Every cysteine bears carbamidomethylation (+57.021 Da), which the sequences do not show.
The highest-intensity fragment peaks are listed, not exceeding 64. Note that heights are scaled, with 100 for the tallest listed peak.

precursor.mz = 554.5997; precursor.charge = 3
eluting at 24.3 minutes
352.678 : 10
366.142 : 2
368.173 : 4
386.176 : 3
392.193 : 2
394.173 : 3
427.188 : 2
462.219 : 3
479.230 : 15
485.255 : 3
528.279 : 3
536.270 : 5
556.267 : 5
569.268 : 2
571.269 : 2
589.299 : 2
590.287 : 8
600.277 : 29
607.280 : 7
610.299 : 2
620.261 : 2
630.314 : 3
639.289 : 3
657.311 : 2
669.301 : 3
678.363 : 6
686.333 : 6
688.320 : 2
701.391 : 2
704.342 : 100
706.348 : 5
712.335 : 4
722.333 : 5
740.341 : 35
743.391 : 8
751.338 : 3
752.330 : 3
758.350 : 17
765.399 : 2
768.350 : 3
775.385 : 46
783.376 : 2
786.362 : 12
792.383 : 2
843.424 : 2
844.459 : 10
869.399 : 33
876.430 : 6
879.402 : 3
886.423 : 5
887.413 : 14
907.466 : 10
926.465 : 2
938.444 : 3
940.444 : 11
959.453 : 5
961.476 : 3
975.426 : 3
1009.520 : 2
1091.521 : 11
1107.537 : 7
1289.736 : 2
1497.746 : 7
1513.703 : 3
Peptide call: HFTVDWTAPQSNMK (99%)
Share of listed intensity explained: 60%; Bonds covered: 10 of 13; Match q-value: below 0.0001; Observed mass: 1660.777 Da; Stretches of unproven order: H1-T3, N12-M13
Identified fragments: 392.19: y3; 479.23: y4; 607.28: y5; 704.34: y6; 352.68: y6 2+; 775.39: y7; 876.43: y8; 386.18: b3; 485.26: b4; 600.28: b5; 786.36: b6; 887.41: b7; 758.35: b13 2+; 686.33: y6-H2O; 368.17: b3-H2O; 768.35: b6-H2O; 869.40: b7-H2O; 940.44: b8-H2O

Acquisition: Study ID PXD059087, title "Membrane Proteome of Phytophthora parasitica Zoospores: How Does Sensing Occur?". Organism(s): Phytophthora nicotianae. The peptides come from proteins digested with trypsin. The experiment used timsTOF Pro as its mass spectrometer.